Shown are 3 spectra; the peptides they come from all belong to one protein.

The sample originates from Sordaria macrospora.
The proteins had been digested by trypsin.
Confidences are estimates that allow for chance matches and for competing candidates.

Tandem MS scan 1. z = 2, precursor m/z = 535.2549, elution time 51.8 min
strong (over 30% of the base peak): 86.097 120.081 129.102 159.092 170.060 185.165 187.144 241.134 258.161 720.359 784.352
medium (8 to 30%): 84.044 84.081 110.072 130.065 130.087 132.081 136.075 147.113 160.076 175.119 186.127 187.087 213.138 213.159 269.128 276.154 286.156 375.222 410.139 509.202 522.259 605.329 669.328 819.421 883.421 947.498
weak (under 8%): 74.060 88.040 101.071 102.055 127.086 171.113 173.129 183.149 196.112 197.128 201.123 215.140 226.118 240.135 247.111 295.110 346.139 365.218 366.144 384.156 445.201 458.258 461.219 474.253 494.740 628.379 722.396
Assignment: WVDFM(ox)VEK, probability 99%
Fragment annotation: 84.044 (imm(E-H2O)); 84.081 (imm(K-NH3)); 88.040 (imm(D)); 102.055 (imm(E)); 120.081 (imm(F)); 129.102 (y1-H2O); 130.087 (y1-NH3); 147.113 (y1); 159.092 (imm(W)); 258.161 (a2); 276.154 (y2); 286.156 (b2); 375.222 (y3); 410.139 (int DFM(ox)); 458.258 (y4-CH4SO); 509.202 (int VDFM(ox)); 522.259 (y4); 605.329 (y5-CH4SO); 669.328 (y5); 720.359 (y6-CH4SO); 784.352 (y6); 819.421 (y7-CH4SO); 883.421 (y7)

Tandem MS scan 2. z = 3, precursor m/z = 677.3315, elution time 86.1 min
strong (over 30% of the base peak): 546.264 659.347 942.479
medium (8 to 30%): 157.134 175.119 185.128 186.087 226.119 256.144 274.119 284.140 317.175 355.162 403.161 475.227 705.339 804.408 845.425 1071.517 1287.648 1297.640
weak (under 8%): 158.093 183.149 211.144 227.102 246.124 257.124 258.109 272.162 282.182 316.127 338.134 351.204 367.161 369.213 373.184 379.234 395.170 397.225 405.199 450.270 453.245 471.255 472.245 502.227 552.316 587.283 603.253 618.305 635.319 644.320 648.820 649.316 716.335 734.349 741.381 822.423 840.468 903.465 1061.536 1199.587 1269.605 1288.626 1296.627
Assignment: ALSWEFPQEPWLANADR, probability 99%
Fragment annotation: 157.134 (a2); 158.093 (y1-NH3); 175.119 (y1); 185.128 (b2); 226.119 (int PQ); 227.102 (int EP); 246.124 (int SW-CO); 256.144 (int PW-CO); 258.109 (int QE); 272.162 (b3); 274.119 (int SW); 284.140 (int PW); 316.127 (int WE); 355.162 (int PQE); 373.184 (int FPQ); 397.225 (int PWL); 403.161 (int SWE); 475.227 (y4); 502.227 (int EFPQ); 546.264 (y5); 587.283 (b5); 648.820 (y11++); 659.347 (y6); 716.335 (b6-H2O); 734.349 (b6); 845.425 (y7); 942.479 (y8); 1071.517 (y9); 1199.587 (y10); 1296.627 (y11); 1297.640 (y11 iso1)
Another precursor seems to contribute: NAALTVGNVLPLASVPEGTVVSNVEEK/4 at m/z 677.62, with 186.087 (b2); 257.124 (b3); 405.199 (y3); 471.255 (b5); 618.305 (y5); 705.339 (y6); 804.408 (y7); 1287.648 (y12)

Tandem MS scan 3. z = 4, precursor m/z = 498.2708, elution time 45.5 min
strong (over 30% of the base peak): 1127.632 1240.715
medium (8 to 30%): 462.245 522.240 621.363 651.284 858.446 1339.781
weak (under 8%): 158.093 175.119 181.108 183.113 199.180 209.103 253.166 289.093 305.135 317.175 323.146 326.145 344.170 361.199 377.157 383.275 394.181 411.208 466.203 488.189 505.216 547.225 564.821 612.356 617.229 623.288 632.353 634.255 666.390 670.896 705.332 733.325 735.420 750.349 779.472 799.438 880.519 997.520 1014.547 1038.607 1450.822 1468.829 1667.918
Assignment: NAHAQEVLLRPEGITWR, probability 99%
Fragment annotation: 158.093 (a2); 175.119 (y1); 181.108 (int AH-CO); 209.103 (int AH); 305.135 (b3-H2O); 323.146 (b3); 326.145 (b6++); 344.170 (y2-NH3); 361.199 (y2); 377.157 (b4-NH3); 383.275 (int LLR); 394.181 (b4); 462.245 (y3); 466.203 (int HAQE); 505.216 (b5-NH3); 522.240 (b5); 623.288 (a6); 632.353 (y5); 634.255 (b6-NH3); 651.284 (b6); 733.325 (b7-NH3); 750.349 (b7); 858.446 (y7); 997.520 (y8-NH3); 1014.547 (y8); 1127.632 (y9); 1240.715 (y10); 1339.781 (y11); 1450.822 (y12-H2O); 1468.829 (y12); 1667.918 (y14)

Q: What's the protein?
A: alpha-glucosidase (SMACR_05780, A0A8S8ZEP9).

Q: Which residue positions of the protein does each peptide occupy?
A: NAHAQEVLLRPEGITWR (482-498), ALSWEFPQEPWLANADR (974-990), WVDFMVEK (1111-1118).

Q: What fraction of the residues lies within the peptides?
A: The sequence coverage is 42 of 1234 residues, equal to 3%.